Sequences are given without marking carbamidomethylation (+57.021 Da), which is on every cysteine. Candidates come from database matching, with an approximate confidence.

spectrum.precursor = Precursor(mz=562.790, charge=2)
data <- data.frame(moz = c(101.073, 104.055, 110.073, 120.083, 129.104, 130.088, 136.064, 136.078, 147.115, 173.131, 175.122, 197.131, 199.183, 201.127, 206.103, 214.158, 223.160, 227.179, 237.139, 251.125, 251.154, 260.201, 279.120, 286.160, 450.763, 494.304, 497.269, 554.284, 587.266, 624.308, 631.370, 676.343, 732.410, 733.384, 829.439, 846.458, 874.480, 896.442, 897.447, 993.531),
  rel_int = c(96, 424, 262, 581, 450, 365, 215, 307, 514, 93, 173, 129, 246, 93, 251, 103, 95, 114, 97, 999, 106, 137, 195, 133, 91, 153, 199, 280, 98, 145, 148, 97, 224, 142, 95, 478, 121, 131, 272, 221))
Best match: MFNTHSFIK, almost certain
PTMs: none
Molecular formula: C52H77N13O13S
Share of listed intensity explained: 60%
Observed mass: 1123.565 Da
Order not shown by the fragments: S6-F7
Peaks accounted for: 104.06 M immonium, 110.07 H immonium, 120.08 F immonium, 129.10 y1-H2O, 130.09 y1-NH3, 147.12 y1, 251.13 a2, 260.20 y2, 279.12 b2, 494.30 y4, 497.27 y8++, 631.37 y5, 732.41 y6, 829.44 y7-NH3, 846.46 y7, 993.53 y8

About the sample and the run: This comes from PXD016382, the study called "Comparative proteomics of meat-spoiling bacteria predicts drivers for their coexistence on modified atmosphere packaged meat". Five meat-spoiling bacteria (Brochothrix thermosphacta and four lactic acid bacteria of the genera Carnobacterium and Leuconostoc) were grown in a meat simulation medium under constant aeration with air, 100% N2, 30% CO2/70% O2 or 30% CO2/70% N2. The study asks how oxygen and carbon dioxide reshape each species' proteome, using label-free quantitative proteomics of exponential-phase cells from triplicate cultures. Sample details: material: bacterial cells; medium: meat simulation medium; time: exponential growth phase. Cleaved with trypsin. The measurements used Q Exactive HF-X as the mass spectrometer and HCD for fragmentation.